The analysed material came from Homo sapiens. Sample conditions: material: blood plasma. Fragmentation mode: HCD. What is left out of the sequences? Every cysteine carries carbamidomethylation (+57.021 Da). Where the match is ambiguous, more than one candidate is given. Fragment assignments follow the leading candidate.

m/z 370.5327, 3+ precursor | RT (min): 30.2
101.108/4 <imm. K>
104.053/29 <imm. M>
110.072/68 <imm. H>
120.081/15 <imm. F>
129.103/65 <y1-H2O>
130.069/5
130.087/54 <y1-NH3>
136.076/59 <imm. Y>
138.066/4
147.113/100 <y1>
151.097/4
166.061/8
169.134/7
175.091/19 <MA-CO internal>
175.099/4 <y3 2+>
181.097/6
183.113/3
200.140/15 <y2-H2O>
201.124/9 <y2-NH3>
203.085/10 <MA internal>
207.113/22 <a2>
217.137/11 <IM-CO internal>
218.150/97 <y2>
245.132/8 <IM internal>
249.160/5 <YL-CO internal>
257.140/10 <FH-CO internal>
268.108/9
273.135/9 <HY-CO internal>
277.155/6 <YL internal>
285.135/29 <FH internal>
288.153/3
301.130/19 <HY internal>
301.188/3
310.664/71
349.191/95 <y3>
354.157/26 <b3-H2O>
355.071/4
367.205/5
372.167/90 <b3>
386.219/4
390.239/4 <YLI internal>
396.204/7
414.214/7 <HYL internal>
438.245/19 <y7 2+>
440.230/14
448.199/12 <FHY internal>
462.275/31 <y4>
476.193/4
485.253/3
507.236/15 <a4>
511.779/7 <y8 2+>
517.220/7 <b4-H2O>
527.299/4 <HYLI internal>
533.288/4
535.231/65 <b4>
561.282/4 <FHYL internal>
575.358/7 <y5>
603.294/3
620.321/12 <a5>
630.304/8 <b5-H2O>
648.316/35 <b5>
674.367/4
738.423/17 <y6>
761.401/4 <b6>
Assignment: SFHYLIMAK, probability 0.99
Formula: C53H80N12O12S
Error: +2.1 ppm
Backbone bonds with an ion: 8 of 8
Source protein: Pregnancy zone protein (PZP, P20742)
Precursor neutral mass: 1108.576 Da
Order not shown by the fragments: none